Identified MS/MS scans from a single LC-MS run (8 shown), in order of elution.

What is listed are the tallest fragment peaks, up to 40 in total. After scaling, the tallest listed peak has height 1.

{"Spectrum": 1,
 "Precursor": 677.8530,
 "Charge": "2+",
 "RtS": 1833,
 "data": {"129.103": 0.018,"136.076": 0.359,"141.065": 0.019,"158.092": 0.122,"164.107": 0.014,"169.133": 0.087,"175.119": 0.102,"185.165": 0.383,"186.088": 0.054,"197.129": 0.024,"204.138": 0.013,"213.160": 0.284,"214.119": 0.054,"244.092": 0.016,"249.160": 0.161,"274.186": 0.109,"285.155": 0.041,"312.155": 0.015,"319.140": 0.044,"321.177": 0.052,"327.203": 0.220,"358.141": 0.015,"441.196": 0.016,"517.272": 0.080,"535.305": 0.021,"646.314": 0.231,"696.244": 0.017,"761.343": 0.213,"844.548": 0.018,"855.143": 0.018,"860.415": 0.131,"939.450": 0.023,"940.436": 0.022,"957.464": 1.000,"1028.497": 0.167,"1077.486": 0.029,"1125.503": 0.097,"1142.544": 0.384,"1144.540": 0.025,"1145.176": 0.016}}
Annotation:
957.464	y8
1142.544	y10
185.165	a2
213.160	b2
646.314	y5
327.203	b3
761.343	y6
1028.497	y9
860.415	y7
158.092	y1-NH3
274.186	y2
175.119	y1
169.133	int(PV-CO)
517.272	y4
186.088	int(NA)
214.119	int(VN)
285.155	int(VNA)
197.129	int(PV)
939.450	y8-H2O
940.436	y8-NH3
244.092	int(EN)
441.196	int(PVDE)
312.155	int(PVD)
Best hit: IVNAPVDENEVR (very high)
Neutral mass: 1353.691 Da
Residues whose order the peaks leave open: I1-V2, N9-E10

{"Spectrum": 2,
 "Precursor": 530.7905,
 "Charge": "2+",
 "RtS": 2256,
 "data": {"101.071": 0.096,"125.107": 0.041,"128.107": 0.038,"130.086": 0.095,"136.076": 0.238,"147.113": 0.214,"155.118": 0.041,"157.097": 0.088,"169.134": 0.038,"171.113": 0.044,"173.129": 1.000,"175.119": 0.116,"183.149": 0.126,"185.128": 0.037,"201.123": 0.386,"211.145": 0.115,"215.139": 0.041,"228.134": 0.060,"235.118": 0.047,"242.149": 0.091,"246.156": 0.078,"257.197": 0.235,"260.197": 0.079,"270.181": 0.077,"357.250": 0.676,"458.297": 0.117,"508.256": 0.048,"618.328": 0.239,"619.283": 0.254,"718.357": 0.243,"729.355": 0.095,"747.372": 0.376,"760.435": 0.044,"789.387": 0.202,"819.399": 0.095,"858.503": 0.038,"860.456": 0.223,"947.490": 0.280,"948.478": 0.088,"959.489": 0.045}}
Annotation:
173.129	a2
357.250	y3
201.123	b2
747.372	y6
947.490	y8
618.328	y5
860.456	y7
147.113	y1
183.149	int(PL-CO)
458.297	y4
211.145	int(PL)
130.086	y1-NH3
729.355	y6-H2O
260.197	y2
Best hit: LSIEC[Carbamidomethyl]TPLK (very high)
Neutral mass: 1059.566 Da
Residues whose order the peaks leave open: none

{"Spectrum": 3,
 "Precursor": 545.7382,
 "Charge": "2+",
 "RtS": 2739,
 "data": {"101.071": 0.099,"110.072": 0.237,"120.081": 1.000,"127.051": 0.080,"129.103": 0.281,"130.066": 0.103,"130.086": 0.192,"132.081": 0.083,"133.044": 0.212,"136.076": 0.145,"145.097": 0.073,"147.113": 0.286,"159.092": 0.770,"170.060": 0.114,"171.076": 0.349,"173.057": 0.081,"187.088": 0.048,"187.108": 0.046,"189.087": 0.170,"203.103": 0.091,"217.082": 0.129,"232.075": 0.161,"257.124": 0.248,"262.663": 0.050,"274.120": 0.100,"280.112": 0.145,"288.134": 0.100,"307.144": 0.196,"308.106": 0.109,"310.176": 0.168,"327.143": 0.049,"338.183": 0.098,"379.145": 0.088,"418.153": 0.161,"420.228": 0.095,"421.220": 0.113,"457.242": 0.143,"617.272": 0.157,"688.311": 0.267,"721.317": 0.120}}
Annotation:
120.081	immonium F
159.092	immonium W
147.113	y1
129.103	y1-H2O
688.311	y5
133.044	immonium C(cam)
130.086	y1-NH3
189.087	a2
310.176	y2
232.075	int(AC[Carbamidomethyl])
418.153	int(WAC[Carbamidomethyl])
617.272	y4
280.112	int(C[Carbamidomethyl]F-CO)
136.076	immonium Y
457.242	y3
217.082	b2
308.106	int(C[Carbamidomethyl]F)
379.145	int(AC[Carbamidomethyl]F)
Best hit: TDWAC[Carbamidomethyl]FYK (very high)
Neutral mass: 1089.462 Da
Residues whose order the peaks leave open: T1-D2

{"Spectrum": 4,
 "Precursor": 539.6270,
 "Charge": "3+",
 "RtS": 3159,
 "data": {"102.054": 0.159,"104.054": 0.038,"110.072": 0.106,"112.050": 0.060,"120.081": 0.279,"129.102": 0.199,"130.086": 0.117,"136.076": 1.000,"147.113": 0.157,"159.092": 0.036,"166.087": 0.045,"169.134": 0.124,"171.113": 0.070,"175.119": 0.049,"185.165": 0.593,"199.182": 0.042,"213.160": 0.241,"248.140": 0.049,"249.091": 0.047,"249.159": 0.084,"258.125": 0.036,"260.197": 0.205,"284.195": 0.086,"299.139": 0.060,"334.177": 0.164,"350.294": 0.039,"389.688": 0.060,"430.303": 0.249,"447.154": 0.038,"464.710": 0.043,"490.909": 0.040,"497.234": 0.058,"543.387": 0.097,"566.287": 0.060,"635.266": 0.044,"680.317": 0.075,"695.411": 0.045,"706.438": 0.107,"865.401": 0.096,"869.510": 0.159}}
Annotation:
136.076	immonium Y
185.165	a2
430.303	y4
213.160	b2
260.197	y2
129.102	y1-H2O
334.177	int(YIG)
102.054	immonium E
869.510	y7
147.113	y1
130.086	y1-NH3
543.387	y5
284.195	b3
171.113	int(VA)
249.091	int(TM[Oxidation])
104.054	immonium M
Best hit: IVATM[Oxidation]SEYYIGIIK (very high)
Neutral mass: 1615.859 Da
Residues whose order the peaks leave open: I1-V2, T4-E7, G11-I12

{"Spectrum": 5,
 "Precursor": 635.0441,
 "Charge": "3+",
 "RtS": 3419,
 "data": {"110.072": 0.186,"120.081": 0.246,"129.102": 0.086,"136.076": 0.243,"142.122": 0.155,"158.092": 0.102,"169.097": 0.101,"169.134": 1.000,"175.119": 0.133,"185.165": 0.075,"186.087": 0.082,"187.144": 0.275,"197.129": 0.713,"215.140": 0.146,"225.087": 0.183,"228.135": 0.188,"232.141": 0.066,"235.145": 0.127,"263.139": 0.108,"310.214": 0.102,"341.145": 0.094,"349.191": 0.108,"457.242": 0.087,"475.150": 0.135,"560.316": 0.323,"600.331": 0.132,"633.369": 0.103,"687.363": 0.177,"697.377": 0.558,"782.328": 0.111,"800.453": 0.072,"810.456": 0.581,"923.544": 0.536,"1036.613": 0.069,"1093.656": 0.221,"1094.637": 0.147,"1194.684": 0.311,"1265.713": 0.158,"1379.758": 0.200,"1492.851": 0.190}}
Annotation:
197.129	b2-H2O
810.456	b8
697.377	y6
923.544	y8
560.316	y5
1194.684	y11
187.144	a2
1093.656	b11
1379.758	y13
1492.851	y14
228.135	int(IN)
110.072	immonium H
1265.713	y12
215.140	b2
175.119	y1
349.191	y6++
633.369	y12++
310.214	int(PVI)
158.092	y1-NH3
186.087	int(NA)
1036.613	y9
232.141	y2
Best hit: ITPVINATGIILHTNLGR (very high)
Neutral mass: 1902.110 Da
Residues whose order the peaks leave open: I1-T2, P3-V4, T14-L16

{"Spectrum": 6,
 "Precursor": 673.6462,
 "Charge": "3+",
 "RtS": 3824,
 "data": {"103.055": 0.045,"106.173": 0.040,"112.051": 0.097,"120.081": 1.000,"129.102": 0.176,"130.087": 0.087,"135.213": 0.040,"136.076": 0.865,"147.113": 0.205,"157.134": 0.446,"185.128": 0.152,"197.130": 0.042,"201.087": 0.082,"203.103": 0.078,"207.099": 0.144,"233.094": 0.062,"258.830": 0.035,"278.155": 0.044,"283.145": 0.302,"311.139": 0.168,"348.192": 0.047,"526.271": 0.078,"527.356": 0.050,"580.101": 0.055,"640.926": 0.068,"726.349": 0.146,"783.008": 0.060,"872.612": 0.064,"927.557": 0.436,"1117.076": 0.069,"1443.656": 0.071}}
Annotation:
120.081	immonium F
136.076	immonium Y
157.134	a2
283.145	int(YF-CO)
147.113	y1
129.102	y1-H2O
311.139	int(YF)
185.128	b2
726.349	y6
130.087	y1-NH3
201.087	int(AE)
526.271	y4
233.094	int(TM)
348.192	b3
278.155	y2
Best hit: AIYFYNETGSFAEFTMK (high)
Neutral mass: 2017.917 Da
Residues whose order the peaks leave open: A1-I2, F4-F11, A12-E13, F14-T15

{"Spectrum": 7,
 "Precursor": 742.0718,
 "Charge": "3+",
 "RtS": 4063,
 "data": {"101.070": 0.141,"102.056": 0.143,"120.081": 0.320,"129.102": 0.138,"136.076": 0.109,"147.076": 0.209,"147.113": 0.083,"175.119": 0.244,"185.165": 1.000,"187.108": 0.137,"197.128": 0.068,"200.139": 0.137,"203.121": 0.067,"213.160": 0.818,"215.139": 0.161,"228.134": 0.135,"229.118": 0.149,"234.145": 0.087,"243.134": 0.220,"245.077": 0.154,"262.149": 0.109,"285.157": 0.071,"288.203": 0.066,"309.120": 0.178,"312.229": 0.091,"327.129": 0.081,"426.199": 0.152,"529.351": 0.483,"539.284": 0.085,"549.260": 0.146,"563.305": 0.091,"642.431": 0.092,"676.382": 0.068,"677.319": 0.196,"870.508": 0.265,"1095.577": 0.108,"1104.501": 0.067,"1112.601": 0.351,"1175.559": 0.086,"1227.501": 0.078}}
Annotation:
529.351	y5
1112.601	b11
870.508	y8
175.119	y1
426.199	b5-H2O
102.056	a1
1095.577	y11-NH3
642.431	y6
312.229	int(VLV)
539.284	b6-H2O
327.129	b4-H2O
285.157	int(NLG)
288.203	y2
Best hit: EGASVLVLDEVGNANNLGAIIR (high)
Neutral mass: 2223.194 Da
Residues whose order the peaks leave open: E1-V11, G12-A14, G18-I20

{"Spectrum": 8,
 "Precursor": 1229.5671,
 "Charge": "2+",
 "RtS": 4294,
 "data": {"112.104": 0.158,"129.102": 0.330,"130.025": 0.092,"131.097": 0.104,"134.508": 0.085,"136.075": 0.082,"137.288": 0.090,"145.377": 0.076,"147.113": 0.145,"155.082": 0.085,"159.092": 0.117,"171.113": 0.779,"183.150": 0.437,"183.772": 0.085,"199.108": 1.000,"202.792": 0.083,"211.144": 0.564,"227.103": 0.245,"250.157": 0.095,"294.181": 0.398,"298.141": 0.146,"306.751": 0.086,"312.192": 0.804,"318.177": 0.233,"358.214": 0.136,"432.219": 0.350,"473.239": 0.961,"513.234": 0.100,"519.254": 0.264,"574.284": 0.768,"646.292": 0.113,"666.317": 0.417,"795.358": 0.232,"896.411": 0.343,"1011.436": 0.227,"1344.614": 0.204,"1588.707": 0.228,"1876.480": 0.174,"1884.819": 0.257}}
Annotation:
199.108	b2
473.239	int(PLFD)
312.192	b3
171.113	a2
574.284	b5
211.144	int(PL)
183.150	int(PL-CO)
666.317	y6
294.181	b3-H2O
432.219	y4
896.411	y8
129.102	y1-H2O
519.254	y5
1884.819	y17
227.103	int(PE)
318.177	y3
795.358	y7
1011.436	y9
1344.614	y12
298.141	int(PEA)
147.113	y1
358.214	int(PLF)
159.092	immonium W
136.075	immonium Y
Best hit: TPLFDPEAGWGYIDTEFSNGNK (very high)
Neutral mass: 2457.120 Da
Residues whose order the peaks leave open: T1-P2, F4-D5, P6-W10, G11-I13, G20-N21

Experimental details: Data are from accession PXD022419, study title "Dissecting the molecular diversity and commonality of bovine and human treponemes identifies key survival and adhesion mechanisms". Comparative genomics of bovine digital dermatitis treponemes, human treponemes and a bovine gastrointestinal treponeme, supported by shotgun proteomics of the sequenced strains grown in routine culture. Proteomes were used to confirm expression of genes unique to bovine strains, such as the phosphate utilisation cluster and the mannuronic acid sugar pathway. Experimental condition: organism: Treponema pedis; material: cell pellet. The digesting enzyme was trypsin. Instrument | Q Exactive.